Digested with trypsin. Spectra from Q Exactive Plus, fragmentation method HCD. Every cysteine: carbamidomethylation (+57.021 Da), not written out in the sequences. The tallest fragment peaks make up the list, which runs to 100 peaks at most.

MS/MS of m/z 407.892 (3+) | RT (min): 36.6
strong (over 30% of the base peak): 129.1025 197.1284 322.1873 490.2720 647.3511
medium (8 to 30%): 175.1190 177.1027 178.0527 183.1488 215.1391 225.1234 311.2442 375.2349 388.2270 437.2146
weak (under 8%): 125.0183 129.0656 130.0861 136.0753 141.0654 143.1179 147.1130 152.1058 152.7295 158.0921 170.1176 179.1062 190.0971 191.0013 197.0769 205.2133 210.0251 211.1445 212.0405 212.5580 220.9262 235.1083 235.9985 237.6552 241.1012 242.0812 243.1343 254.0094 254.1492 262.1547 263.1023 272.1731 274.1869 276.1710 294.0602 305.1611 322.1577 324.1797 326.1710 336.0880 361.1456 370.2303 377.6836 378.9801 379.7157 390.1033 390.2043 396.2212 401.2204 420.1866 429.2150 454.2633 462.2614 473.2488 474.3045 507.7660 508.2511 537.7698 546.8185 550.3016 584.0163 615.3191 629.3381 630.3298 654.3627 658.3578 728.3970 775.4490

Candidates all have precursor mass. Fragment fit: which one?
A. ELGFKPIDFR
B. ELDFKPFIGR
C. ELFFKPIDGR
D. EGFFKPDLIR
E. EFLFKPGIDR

ELGFKPIDFR, option A. In terms of matched b and y ions, the counts are 11 for A, 4 for B, 5 for C, 3 for D and 3 for E.

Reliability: confident
What each peak is:
158.0921	y1-NH3
175.1190	y1
183.1488	internal PI-CO
211.1445	internal PI
215.1391	a2
225.1234	b2-H2O
235.1083	internal DF-CO
243.1343	b2
263.1023	internal DF
276.1710	internal FK
305.1611	y2-NH3
322.1873	y2
324.1797	y5++
326.1710	internal PID
379.7157	y6-NH3++
388.2270	y6++
420.1866	y3-NH3
429.2150	b4-H2O
437.2146	y3
454.2633	internal KPID
490.2720	y8++
546.8185	y9++
550.3016	y4
629.3381	y5-H2O
630.3298	y5-NH3
647.3511	y5
654.3627	b6-H2O
775.4490	y6